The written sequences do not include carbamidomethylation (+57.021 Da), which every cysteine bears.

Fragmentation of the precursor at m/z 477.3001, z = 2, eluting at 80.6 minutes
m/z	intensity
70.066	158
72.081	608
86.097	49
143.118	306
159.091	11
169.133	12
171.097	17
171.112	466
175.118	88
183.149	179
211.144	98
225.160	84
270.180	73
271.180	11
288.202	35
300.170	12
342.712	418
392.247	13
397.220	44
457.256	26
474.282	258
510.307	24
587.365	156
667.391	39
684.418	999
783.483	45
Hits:
1) GLVPLWLR, confident
PTMs: none; Formula: C47H76N12O9; Theoretical neutral mass: 952.5858 Da; Precursor mass error: -0.2 ppm; Intensity explained: 97%; Bonds covered: 6 of 7; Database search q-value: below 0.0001; Protein match: Phosphate carrier protein, mitochondrial (A0A7M7GD93); Location: 194-201; Order not shown by the fragments: G1-L2
Assigned peaks: 70.066: imm(P); 72.081: imm(V); 86.097: imm(L/I); 143.118: a2; 159.091: imm(W); 171.112: b2; 175.118: y1; 183.149: internal PL-CO; 211.144: internal PL; 270.180: b3; 288.202: y2; 300.170: internal LW; 342.712: y5(2+); 392.247: y6(2+); 397.220: internal PLW; 457.256: y3-NH3; 474.282: y3; 510.307: internal PLWL; 587.365: y4; 667.391: y5-NH3; 684.418: y5; 783.483: y6

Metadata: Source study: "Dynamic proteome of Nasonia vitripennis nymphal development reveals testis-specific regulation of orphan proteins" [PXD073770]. Organism: Nasonia vitripennis. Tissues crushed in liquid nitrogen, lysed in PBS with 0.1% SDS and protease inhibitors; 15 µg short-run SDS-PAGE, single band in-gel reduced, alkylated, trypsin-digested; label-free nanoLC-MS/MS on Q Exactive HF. Proteins were cut into peptides with trypsin. Tandem mass spectra were obtained on Q Exactive HF.